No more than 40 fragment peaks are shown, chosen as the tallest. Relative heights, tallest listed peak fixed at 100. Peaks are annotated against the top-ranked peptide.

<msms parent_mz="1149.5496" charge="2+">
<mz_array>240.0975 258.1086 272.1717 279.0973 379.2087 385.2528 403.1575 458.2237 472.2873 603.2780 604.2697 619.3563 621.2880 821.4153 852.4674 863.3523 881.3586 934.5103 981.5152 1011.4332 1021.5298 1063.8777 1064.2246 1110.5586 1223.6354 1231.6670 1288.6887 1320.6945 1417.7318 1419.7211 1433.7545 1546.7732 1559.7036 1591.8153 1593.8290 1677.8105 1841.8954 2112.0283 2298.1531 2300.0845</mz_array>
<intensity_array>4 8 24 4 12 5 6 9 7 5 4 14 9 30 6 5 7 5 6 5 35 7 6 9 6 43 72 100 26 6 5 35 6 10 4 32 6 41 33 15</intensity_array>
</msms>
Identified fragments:
y2 +PR	272.1717
y3 +L	385.2528
y4 +S	472.2873
y5 +F	619.3563
y7 +SD	821.4153
y9 +SI	1021.5298
y11 +PI	1231.6670
y12 +G	1288.6887
y13 +E	1417.7318
y14 +E	1546.7732
b7-H2O	863.3523
EQ-H2O internal	240.0975
EQ internal	258.1086
Possible identities: {"AIEQYM(+15.99)EEGPISISDFSLPR": "99%"}
Chemical formula: C101H156N24O35S; Calculated monoisotopic mass: 2297.0886 Da; Precursor error: -1.7 ppm; Backbone bonds with an ion: 10 of 19; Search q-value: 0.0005; Source protein: MACPF domain-containing protein (NEMVEDRAFT_v1g196263, A7RF41); Taxon: Nematostella vectensis

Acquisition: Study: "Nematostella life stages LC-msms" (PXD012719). The analysed material came from Nematostella vectensis. Proteins were subjected to digestion with trypsin. The spectra were recorded on Q Exactive. The peak lists were processed by MaxQuant, which moves fragments of known charge to their 1+ m/z.